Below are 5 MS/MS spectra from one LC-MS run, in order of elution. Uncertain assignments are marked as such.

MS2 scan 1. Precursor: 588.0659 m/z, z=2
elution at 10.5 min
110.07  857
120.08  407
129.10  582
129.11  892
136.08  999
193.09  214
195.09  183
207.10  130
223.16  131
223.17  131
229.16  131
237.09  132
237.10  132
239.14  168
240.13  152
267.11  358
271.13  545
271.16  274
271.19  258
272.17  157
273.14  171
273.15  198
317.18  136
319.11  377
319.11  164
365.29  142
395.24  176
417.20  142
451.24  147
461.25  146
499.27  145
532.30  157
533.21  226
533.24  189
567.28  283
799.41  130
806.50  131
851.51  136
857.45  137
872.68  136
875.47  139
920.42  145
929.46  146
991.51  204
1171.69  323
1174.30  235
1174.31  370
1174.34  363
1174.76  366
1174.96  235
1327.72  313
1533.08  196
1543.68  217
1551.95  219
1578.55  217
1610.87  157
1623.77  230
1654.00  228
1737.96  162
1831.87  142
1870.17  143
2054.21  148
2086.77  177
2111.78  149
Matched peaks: no assignments
Hits: none found
Neutral mass: 1174.117 Da

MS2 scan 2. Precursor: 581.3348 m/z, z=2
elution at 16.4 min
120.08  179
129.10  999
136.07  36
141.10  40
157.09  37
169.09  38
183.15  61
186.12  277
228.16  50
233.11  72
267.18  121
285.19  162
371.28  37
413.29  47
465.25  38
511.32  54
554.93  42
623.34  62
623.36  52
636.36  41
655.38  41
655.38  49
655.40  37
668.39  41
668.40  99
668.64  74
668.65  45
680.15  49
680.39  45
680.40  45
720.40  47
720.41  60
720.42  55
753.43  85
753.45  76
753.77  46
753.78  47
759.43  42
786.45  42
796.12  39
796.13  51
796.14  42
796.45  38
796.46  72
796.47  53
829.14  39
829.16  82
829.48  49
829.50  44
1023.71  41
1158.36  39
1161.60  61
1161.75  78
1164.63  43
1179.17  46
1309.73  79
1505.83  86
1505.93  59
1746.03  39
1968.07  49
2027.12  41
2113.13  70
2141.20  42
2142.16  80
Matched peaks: no assignments
Hits: not identified
Neutral mass: 1160.655 Da

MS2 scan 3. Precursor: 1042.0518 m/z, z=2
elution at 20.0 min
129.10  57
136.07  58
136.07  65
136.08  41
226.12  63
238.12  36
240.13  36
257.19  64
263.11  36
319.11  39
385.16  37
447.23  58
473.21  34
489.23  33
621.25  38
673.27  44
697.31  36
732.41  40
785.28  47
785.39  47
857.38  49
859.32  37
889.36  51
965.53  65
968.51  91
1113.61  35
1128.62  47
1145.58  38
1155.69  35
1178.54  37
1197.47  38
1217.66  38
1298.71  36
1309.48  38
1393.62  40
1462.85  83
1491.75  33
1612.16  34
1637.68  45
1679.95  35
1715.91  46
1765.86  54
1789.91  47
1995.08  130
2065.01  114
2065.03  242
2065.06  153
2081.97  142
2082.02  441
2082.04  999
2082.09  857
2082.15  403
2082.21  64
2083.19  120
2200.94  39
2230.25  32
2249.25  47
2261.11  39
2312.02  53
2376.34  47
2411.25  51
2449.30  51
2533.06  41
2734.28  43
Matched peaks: no assignments
Hits: unknown
Neutral mass: 2082.089 Da

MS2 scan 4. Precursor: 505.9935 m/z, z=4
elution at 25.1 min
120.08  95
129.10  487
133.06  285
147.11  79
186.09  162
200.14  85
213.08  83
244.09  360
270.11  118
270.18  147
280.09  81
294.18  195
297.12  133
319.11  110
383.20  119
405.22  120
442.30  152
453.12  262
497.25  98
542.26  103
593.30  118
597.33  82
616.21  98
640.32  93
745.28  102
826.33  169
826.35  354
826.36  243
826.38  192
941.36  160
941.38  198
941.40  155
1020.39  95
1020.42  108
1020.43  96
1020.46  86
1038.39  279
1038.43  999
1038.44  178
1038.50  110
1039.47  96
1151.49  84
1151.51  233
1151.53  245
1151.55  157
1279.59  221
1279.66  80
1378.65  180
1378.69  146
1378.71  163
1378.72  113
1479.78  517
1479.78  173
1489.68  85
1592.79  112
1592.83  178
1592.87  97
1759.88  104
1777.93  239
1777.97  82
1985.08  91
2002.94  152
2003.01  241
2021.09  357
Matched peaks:
| m/z | ion |
|---|---|
| 133.06 | y(2) +GG |
| 593.30 | y(6) |
| 1151.53 | y(12) |
| 1279.59 | y(13) +K |
| 640.32 | y(13)^2 |
| 1378.69 | y(14) +V |
| 383.20 | b(4) |
Hits: {"ADPVEMVKDISDGATVM[Oxidation]IGG": 0.60, "ADPVEM[Oxidation]VKDISDGATVMIGG": 0.10}
The fragments leave the site open.
Neutral mass: 2019.945 Da

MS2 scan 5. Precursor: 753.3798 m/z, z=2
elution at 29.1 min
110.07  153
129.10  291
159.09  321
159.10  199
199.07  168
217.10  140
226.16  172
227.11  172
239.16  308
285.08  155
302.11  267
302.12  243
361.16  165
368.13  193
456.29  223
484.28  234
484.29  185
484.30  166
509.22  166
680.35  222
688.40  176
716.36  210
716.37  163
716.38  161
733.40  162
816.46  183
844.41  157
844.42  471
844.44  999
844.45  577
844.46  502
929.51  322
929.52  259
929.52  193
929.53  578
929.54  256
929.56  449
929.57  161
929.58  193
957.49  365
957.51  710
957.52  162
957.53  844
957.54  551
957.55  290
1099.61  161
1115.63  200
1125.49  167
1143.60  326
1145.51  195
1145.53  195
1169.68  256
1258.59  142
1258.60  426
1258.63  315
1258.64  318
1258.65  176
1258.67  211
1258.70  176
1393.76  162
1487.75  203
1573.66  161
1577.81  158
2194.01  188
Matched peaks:
| m/z | ion |
|---|---|
| 484.29 | b(4) |
| 716.37 | b(6) +TM |
| 844.44 | b(7) +Q |
| 957.52 | b(8) +I |
| 1143.60 | b(9) +W |
| 1258.63 | b(10) +D |
| 680.35 | b(11)^2 +T |
| 456.29 | a(4) |
| 929.52 | a(8) |
| 159.09 | imm(W) |
Hits: {"DRLVTMQIWDTAG": 0.95}
Molecular formula: C65H104N18O21S | Intensity explained: 18% | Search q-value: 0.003 | Neutral mass: 1504.745 Da

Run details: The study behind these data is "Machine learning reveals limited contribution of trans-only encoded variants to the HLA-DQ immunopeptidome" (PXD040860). Derived from Homo sapiens. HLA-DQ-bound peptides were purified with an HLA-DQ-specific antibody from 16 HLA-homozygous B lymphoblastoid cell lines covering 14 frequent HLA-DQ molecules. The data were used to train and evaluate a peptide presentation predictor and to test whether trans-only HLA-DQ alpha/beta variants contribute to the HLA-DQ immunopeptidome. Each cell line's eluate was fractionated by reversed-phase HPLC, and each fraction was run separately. Conditions of this sample: run type: fraction series; strain: IHW09060; material: HLA-homozygous B lymphoblastoid cells; medium: RPMI with 15% fetal bovine serum and sodium pyruvate; extract: HLA-DQ-bound peptides (SPVL3 antibody affinity eluate); fraction: RP-HPLC fraction 23. Proteolytic digestion was not part of the sample preparation. MS instrument: TripleTOF 5600.